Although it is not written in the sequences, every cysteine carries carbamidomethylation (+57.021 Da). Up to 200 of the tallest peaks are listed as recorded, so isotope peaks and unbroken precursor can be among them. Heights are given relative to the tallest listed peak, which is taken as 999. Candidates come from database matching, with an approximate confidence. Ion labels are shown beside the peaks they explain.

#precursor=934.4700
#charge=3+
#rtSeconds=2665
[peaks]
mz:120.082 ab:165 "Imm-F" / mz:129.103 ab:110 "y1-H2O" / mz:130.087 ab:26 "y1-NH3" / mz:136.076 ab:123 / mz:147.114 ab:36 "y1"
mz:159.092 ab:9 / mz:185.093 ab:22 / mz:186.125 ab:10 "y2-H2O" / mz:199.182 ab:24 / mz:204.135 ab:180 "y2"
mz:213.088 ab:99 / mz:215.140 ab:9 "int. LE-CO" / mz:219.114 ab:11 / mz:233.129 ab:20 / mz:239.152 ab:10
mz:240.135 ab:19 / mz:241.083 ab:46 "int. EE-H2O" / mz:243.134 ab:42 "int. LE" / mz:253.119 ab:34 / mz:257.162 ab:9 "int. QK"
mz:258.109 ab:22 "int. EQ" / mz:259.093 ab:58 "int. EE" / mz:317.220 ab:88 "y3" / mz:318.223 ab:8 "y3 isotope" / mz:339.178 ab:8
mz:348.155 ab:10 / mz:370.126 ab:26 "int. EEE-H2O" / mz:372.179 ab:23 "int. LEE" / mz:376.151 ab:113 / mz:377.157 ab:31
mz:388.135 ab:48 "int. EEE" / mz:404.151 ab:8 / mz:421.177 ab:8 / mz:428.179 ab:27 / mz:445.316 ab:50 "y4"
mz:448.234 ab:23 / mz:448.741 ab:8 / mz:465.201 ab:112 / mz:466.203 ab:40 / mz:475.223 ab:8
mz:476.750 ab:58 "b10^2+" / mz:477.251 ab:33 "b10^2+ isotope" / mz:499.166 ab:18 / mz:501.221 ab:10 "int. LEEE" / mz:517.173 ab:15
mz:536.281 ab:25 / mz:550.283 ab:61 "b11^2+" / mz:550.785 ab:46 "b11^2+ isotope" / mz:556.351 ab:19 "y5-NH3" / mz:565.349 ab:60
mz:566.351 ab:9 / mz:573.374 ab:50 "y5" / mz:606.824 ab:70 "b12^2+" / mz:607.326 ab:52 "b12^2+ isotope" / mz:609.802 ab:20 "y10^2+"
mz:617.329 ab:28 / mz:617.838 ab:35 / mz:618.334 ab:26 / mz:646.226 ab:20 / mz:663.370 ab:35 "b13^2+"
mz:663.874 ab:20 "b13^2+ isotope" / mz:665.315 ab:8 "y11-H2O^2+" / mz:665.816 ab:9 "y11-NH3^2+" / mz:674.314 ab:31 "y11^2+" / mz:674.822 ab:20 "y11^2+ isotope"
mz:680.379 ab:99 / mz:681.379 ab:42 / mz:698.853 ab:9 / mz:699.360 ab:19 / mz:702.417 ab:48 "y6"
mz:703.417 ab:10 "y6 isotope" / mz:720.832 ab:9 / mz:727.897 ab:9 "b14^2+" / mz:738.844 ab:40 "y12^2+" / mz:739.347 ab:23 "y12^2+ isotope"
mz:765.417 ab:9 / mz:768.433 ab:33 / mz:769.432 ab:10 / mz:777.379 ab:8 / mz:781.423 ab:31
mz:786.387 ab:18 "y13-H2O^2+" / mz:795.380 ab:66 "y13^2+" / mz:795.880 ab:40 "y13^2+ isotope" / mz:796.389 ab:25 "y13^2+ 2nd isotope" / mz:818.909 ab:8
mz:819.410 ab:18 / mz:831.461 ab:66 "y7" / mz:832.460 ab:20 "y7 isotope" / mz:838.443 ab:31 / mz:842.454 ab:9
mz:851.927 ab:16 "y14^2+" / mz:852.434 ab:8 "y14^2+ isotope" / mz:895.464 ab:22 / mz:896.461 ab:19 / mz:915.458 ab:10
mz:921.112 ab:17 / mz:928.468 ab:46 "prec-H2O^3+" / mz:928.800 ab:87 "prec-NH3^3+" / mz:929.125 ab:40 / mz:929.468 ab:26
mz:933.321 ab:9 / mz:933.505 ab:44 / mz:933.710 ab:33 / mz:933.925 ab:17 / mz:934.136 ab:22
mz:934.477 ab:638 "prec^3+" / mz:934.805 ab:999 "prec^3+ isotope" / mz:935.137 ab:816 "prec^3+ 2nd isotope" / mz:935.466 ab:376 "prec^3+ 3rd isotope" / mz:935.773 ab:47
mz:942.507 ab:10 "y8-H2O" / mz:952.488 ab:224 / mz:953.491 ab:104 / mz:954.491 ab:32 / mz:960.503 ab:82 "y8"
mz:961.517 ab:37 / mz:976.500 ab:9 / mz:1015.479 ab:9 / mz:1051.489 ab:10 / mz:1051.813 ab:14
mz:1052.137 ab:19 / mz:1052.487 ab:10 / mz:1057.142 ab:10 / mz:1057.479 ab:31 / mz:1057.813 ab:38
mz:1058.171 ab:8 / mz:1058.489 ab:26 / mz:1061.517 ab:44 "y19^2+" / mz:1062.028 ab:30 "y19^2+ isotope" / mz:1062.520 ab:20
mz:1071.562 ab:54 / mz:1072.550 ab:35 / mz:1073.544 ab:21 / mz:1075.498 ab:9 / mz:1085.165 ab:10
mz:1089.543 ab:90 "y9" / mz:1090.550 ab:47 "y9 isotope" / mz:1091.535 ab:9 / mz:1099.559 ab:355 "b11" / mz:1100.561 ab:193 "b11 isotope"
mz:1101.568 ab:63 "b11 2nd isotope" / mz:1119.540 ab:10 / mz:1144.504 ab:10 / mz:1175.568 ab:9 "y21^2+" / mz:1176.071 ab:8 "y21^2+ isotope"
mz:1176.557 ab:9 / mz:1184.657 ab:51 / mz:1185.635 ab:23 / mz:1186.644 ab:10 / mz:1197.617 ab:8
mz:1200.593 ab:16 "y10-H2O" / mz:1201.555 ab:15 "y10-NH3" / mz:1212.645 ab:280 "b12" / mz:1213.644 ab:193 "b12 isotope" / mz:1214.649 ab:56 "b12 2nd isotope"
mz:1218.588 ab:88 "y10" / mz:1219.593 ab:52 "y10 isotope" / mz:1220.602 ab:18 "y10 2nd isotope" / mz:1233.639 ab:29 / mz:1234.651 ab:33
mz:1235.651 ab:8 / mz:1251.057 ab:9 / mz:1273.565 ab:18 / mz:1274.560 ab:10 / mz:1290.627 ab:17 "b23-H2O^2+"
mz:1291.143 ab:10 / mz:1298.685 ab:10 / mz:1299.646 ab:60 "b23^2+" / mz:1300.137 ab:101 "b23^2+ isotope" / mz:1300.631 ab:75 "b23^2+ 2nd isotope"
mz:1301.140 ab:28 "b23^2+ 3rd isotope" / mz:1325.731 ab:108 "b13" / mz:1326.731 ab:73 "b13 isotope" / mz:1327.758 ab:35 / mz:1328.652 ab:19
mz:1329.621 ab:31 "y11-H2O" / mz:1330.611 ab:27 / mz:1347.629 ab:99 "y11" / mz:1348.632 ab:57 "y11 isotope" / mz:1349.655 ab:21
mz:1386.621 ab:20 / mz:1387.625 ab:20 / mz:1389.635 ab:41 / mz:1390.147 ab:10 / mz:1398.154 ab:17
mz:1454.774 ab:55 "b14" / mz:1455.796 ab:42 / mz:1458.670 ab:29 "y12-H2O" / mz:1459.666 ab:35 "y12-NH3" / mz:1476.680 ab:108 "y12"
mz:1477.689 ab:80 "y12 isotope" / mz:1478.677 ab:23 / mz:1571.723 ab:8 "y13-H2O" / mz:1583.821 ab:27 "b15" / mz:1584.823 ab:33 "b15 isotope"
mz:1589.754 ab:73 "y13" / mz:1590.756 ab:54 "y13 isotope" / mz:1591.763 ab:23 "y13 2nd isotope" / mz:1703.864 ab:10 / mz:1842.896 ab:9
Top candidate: [Acetyl]-APKIIDTGGGFILEEEEEEEQKIGK, 0.90
Precursor error: -4.9 ppm
Intensity explained: 72%
Cleavages seen: 17 of 24
Species: Homo sapiens
Measured neutral mass: 2800.388 Da

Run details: The sample is from Homo sapiens. The experiment used HCD for fragmentation.